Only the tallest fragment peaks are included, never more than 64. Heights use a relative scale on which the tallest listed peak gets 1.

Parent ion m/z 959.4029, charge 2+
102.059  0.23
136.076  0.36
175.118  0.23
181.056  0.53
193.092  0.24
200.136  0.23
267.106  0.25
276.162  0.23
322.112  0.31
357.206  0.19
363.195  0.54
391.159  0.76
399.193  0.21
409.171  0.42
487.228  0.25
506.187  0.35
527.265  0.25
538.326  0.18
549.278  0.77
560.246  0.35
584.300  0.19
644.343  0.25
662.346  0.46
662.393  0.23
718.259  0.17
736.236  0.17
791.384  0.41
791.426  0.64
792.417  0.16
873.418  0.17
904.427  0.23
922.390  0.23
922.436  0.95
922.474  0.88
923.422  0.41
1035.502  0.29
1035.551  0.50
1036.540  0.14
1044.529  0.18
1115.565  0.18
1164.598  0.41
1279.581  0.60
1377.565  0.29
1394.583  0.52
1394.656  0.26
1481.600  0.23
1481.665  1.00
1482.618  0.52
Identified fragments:
* 175.118 = y1
* 276.162 = y2
* 363.195 = y3
* 549.278 = y4
* 662.346 = y5
* 791.384 = y6
* 922.436 = y7
* 1035.502 = y8
* 1279.581 = y10
* 1481.665 = y12
* 644.343 = y5-H2O
* 904.427 = y7-H2O
* 1377.565 = y11-NH3
* 506.187 = b5-H2O
* 736.236 = b7-H2O
* 560.246 = internal MELW
* 136.076 = immonium Y
ID: ESGYSDDEIMELWSTR (prob. 90%)
Modifications: none | Calculated monoisotopic mass: 1916.8098 Da | Precursor mass error: -9.7 ppm | Share of listed intensity explained: 43% | Measured neutral mass: 1916.791 Da

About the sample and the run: This one is from Homo sapiens. Experimental condition: strain: 201B7 induced pluripotent stem cell line (passage 32); material: cell lysate tryptic digest. The peptides result from digestion with trypsin. What were the spectra measured on? TripleTOF 5600.